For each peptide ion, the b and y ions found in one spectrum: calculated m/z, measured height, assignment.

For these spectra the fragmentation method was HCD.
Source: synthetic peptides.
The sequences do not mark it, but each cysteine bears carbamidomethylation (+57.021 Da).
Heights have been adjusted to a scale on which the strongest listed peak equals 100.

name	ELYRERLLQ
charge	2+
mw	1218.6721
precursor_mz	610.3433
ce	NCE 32
Ion m/z	Height	Ion
243.13	26	b2
406.20	4	b3
480.77	26	b7^2+
489.28	18	y7^2+
529.35	34	y4
537.31	8	b8^2+
545.82	100	y8^2+
691.34	10	b5
960.53	76	b7
977.55	4	y7
1073.61	5	b8

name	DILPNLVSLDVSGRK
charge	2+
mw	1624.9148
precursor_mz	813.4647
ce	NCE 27
Ion m/z	Height	Ion
229.12	19	b2
342.20	6	b3
447.27	3	y4
546.34	5	y5
642.87	100	y12^2+
661.36	4	y6
666.38	4	b6
699.41	20	y13^2+
755.95	4	y14^2+
765.45	3	b7
774.45	3	y7
861.48	17	y8
960.55	10	y9
1073.63	3	y10
1187.67	2	y11
1284.73	24	y12

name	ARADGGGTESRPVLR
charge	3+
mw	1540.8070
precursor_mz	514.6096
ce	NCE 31
Ion m/z	Height	Ion
175.12	24	y1
228.15	5	b2
242.67	5	y4^2+
364.23	100	y6^2+
414.21	22	b4
484.32	35	y4
528.25	3	b6
529.75	19	b11^2+
564.81	51	y11^2+
585.27	11	b7
622.32	16	y12^2+
627.81	19	b13^2+
657.84	49	y13^2+
684.35	30	b14^2+
686.32	8	b8
815.36	35	b9

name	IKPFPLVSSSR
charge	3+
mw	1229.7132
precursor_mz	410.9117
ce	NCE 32
Ion m/z	Height	Ion
175.12	87	y1
242.19	3	b2
262.15	6	y2
292.18	6	b5^2+
339.24	6	b3
349.18	18	y3
373.21	6	y7^2+
436.22	100	y4
486.31	6	b4
535.28	55	y5
583.36	9	b5
648.37	10	y6
696.44	5	b6
745.42	11	y7

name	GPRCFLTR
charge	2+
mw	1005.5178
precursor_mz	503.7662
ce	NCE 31
Ion m/z	Height	Ion
155.08	4	b2
175.12	100	y1
276.17	7	y2
311.18	6	b3
389.25	13	y3
426.73	5	y6^2+
475.26	6	y7^2+
536.32	20	y4
618.28	16	b5
696.35	70	y5
731.37	38	b6
832.41	34	b7

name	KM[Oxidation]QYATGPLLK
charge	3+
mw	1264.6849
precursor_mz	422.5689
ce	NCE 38
Ion m/z	Height	Ion
147.11	78	y1
202.60	3	b3^2+
235.67	28	y4^2+
260.20	100	y2
276.14	34	b2
373.28	28	y3
404.20	94	b3
470.33	66	y4
527.36	62	y5
567.26	41	b4
628.40	69	y6
638.30	9	b5
699.44	9	y7

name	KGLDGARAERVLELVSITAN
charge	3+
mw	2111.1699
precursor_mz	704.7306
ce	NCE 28
Ion m/z	Height	Ion
133.06	100	y1
204.10	43	y2
305.15	17	y3
414.23	3	b4
418.23	2	y4
633.87	1	b12^2+
698.39	9	b7
754.93	9	b14^2+
804.47	29	b15^2+
847.98	64	b16^2+
849.98	4	y16^2+
904.52	86	b17^2+
955.05	71	b18^2+
964.03	2	y18^2+
990.57	86	b19^2+
992.54	9	y19^2+

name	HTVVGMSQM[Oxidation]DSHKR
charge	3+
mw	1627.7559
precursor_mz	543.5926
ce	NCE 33
Ion m/z	Height	Ion
175.12	70	y1
239.11	100	b2
264.16	33	y4^2+
303.21	34	y2
338.18	16	b3
395.19	11	y6^2+
437.25	12	b4
440.27	10	y3
494.27	39	b5
502.73	31	y8^2+
527.30	45	y4
596.76	49	y10^2+
625.31	34	b6
642.33	66	y5
646.30	70	y11^2+
695.83	65	y12^2+
746.36	45	y13^2+
789.37	43	y6
917.43	13	y7
1192.52	12	y10

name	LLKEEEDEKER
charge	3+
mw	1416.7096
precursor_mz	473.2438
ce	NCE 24
Ion m/z	Height	Ion
175.12	3	y1
216.63	2	y3^2+
227.18	11	b2
281.15	23	y4^2+
304.16	2	y2
338.67	5	y5^2+
403.19	4	y6^2+
432.26	3	y3
467.71	3	y7^2+
484.31	2	b4
532.23	15	y8^2+
561.30	3	y4
596.28	100	y9^2+
613.36	2	b5
652.82	32	y10^2+
676.33	2	y5
742.40	1	b6
857.43	10	b7
934.41	1	y7
1063.45	2	y8

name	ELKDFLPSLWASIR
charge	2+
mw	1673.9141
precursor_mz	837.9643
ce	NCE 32
Ion m/z	Height	Ion
175.12	3	y1
371.23	1	b3
375.24	2	y3
446.27	3	y4
486.26	8	b4
632.35	5	y5
633.32	6	b5
716.90	9	y12^2+
745.44	1	y6
746.41	8	b6
773.44	1	y13^2+
832.47	4	y7
929.52	100	y8
1042.60	18	y9
1189.67	16	y10
1304.70	22	y11
1432.79	3	y12